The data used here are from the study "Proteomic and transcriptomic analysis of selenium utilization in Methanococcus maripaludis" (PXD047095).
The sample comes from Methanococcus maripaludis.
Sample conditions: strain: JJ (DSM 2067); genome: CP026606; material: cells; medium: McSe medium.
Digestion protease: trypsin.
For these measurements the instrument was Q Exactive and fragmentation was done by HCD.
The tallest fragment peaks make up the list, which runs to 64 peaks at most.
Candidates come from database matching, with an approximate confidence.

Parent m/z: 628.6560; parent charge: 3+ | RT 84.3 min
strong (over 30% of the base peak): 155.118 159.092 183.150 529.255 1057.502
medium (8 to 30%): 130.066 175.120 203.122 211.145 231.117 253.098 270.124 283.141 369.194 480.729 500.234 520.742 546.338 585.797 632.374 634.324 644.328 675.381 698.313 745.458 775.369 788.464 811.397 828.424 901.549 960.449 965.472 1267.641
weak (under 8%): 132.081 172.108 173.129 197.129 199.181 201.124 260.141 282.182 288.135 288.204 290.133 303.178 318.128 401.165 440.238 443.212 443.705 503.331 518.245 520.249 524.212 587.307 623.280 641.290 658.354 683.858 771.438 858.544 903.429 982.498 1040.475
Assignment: VMWTVPLPGQMGFHQR - secure
Modifications: none | Calculated monoisotopic mass: 1882.9335 Da | Source protein: Large ribosomal subunit protein uL3 (rpl3, Q6LX10) | Taxon: Methanococcus maripaludis
Fragment annotation: 529.26 = y(9)++ | 1057.50 = y(9) | 159.09 = imm W | 183.15 = int(PL-CO) | 203.12 = a(2) | 270.12 = int(WT-H2O) | 1267.64 = y(11) | 644.33 = y(5) | 775.37 = y(6) | 634.32 = y(11)++ | 175.12 = y(1) | 211.15 = int(PL) | 960.45 = y(8) | 283.14 = int(PGQ) | 231.12 = b(2) | 500.23 = b(4)-H2O | 520.74 = y(9)-NH3++ | 480.73 = y(8)++ | 585.80 = y(10)++ | 288.14 = int(WT) | 440.24 = y(3) | 903.43 = y(7) | 173.13 = int(TV-CO) | 443.71 = y(7)-NH3++ | 303.18 = y(2) | 318.13 = int(MW) | 201.12 = int(TV) | 197.13 = int(VP) | 290.13 = int(MW-CO) | 518.25 = b(4) | 683.86 = y(12)++ | 587.31 = y(4) | 260.14 = int(WT-CO) | 1040.48 = y(9)-NH3